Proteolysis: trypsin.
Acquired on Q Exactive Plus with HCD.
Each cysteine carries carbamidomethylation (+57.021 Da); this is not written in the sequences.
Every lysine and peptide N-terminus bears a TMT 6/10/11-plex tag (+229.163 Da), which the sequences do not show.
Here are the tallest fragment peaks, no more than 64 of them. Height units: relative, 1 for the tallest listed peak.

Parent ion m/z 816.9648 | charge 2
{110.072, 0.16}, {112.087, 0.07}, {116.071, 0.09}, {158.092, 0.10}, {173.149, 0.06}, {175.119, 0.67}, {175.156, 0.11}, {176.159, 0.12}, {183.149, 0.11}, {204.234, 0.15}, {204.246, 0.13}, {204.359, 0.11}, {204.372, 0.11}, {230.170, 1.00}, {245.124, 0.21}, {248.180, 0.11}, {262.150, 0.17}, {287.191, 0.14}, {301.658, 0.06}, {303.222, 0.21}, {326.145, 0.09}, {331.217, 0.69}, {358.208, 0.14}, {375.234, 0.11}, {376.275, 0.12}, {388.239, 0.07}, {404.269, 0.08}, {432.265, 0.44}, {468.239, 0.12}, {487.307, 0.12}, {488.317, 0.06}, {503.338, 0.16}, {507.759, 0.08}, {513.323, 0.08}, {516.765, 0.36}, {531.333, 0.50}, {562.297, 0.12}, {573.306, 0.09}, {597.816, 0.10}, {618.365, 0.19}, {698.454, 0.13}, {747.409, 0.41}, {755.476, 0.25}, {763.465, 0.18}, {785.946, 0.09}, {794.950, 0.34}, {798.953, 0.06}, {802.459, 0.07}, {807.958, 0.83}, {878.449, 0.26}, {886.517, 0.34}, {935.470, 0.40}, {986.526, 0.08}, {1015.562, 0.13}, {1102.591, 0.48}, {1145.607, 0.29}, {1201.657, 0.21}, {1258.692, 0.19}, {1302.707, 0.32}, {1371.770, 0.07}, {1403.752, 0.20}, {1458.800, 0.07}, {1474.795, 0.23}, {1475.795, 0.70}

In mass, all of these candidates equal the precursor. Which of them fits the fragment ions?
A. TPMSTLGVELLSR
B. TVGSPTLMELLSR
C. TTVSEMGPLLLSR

(C)

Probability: 99%
Peak labels: [(175.119, "y(1) +R"), (262.150, "y(2) +S"), (375.234, "y(3) +L"), (488.317, "y(4) +L"), (698.454, "y(6) +PL"), (755.476, "y(7) +G"), (886.517, "y(8) +M"), (1015.562, "y(9) +E"), (1102.591, "y(10) +S"), (1201.657, "y(11) +V"), (1302.707, "y(12) +T"), (331.217, "b(1) +T"), (432.265, "b(2) +T"), (531.333, "b(3) +V"), (618.365, "b(4) +S"), (747.409, "b(5) +E"), (878.449, "b(6) +M"), (935.470, "b(7) +G"), (1145.607, "b(9) +PL"), (1258.692, "b(10) +L"), (1371.770, "b(11) +L"), (1458.800, "b(12) +S"), (158.092, "y(1)-NH3"), (245.124, "y(2)-NH3"), (358.208, "y(3)-NH3"), (513.323, "b(3)-H2O"), (303.222, "a(1)"), (404.269, "a(2)"), (503.338, "a(3)"), (807.958, "parent-H2O++"), (112.087, "Imm-R-NH3"), (230.170, "tag ion")]